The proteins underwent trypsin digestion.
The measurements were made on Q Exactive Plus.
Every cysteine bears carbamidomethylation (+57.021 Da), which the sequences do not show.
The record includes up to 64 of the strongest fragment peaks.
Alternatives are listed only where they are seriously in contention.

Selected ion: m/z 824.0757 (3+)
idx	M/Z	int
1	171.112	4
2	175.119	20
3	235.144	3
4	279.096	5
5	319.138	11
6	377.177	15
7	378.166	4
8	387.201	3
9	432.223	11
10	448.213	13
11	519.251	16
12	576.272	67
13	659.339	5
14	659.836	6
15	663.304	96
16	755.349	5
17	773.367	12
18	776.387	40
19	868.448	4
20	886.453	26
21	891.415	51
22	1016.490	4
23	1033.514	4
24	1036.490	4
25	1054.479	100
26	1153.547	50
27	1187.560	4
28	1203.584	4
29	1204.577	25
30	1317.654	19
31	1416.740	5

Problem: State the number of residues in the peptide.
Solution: 24 amino acid residues.

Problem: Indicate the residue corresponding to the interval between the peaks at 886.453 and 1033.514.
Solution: For a gap of 147.061, the match is phenylalanine (F), with residue mass 147.068.

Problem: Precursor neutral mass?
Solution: By the relation M = (m/z − 1.00728) × 3, M is 2469.205 Da.

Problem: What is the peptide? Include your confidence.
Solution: VASTEN[+0.9840]GIIFGNIVYDISGAASDR
Posterior probability: 90%

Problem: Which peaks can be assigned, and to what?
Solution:
| m/z | ion |
|---|---|
| 171.112 | b2 |
| 175.119 | y1 |
| 279.096 | int YD |
| 319.138 | int FGN |
| 377.177 | y3 |
| 378.166 | int VYD |
| 432.223 | int IFGN |
| 448.213 | y4 |
| 519.251 | y5 |
| 576.272 | y6 |
| 663.304 | y7 |
| 755.349 | b8-18 |
| 773.367 | b8 |
| 776.387 | y8 |
| 886.453 | b9 |
| 891.415 | y9 |
| 1016.490 | b10-17 |
| 1033.514 | b10 |
| 1054.479 | y10 |
| 1153.547 | y11 |
| 1187.560 | b12-17 |
| 1204.577 | b12 |
| 1317.654 | b13 |
| 1416.740 | b14 |

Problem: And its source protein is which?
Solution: Coatomer subunit beta (NEZAVI_LOCUS3390, A0A9P0H072), residues 821 to 844.

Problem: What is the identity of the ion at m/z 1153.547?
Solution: m/z 1153.547: y11, the last 11 residues (VYDISGAASDR), charge 1+.

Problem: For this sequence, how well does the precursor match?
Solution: theoretical_mz=824.0747; error=+1.2 ppm.

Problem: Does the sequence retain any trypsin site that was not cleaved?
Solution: None were missed.